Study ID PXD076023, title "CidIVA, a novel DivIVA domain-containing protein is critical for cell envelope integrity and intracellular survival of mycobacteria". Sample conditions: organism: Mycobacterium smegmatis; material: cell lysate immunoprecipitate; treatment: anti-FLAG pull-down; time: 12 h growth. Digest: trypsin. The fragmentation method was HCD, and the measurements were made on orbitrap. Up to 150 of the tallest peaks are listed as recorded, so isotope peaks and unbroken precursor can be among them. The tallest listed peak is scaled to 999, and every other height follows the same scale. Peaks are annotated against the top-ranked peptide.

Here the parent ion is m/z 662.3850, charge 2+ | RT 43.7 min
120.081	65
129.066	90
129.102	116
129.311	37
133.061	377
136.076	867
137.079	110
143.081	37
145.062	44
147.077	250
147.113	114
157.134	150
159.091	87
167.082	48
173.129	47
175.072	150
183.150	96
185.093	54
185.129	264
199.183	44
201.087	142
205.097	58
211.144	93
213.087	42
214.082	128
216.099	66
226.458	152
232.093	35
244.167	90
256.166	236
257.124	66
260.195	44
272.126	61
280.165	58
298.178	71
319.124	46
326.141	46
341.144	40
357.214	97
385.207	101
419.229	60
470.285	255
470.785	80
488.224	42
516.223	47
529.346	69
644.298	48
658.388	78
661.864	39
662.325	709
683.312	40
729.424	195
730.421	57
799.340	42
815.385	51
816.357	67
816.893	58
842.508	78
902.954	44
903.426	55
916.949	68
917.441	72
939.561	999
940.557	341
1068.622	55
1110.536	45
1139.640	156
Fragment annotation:
| m/z | ion |
|---|---|
| 529.346 | y4 |
| 658.388 | y5 +E |
| 729.424 | y6 +A |
| 842.508 | y7 +L |
| 939.561 | y8 +P |
| 470.285 | y8++ |
| 1139.640 | y10 +AE |
| 185.129 | b2 +LA |
| 256.166 | b3 +A |
| 385.207 | b4 +E |
| 157.134 | a2 |
| 357.214 | a4 |
| 272.126 | int. AAE |
| 470.785 | y8++ isotope |
| 730.421 | y6 isotope |
| 940.557 | y8 isotope |
Interpretation: LAAEPLAELQLR
Confidence: 99%
Chemical formula: C59H102N16O18
Error: -0.3 ppm
Explained intensity: 38%
Bonds covered: 7 of 11
Observed mass: 1322.755 Da